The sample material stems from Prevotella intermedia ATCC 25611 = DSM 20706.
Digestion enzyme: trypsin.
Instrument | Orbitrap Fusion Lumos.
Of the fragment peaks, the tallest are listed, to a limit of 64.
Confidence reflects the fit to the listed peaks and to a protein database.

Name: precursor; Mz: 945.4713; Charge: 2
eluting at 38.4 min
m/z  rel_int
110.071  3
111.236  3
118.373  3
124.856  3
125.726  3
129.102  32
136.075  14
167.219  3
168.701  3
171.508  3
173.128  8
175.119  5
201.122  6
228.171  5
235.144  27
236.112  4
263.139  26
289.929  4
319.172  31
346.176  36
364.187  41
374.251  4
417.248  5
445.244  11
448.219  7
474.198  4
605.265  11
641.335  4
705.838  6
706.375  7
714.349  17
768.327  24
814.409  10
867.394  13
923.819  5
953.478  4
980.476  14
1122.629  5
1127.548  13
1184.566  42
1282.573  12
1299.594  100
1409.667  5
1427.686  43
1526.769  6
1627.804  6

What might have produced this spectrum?
1. YVTVKN(+0.98)GFIVYNGDGSR	99%

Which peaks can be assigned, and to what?
immonium Y at 136.075, VT-CO internal at 173.128, y1 at 175.119, VT internal at 201.122, VK internal at 228.171, a2 at 235.144, b2 at 263.139, y3 at 319.172, b3-H2O at 346.176, b3 at 364.187, GFIV internal at 417.248, b4-H2O at 445.244, KN(+0.98)GF internal at 448.219, y5-NH3 at 474.198, y6 at 605.265, y13-NH3^2 at 705.838, b6 at 706.375, y13^2 at 714.349, y7 at 768.327, y15^2 at 814.409, y8 at 867.394, y9 at 980.476, y10 at 1127.548, y11 at 1184.566, y12-NH3 at 1282.573, y12 at 1299.594, y13-H2O at 1409.667, y13 at 1427.686, y14 at 1526.769, y15 at 1627.804

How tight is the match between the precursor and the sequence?
Computed m/z 945.4732, giving -2.1 ppm error.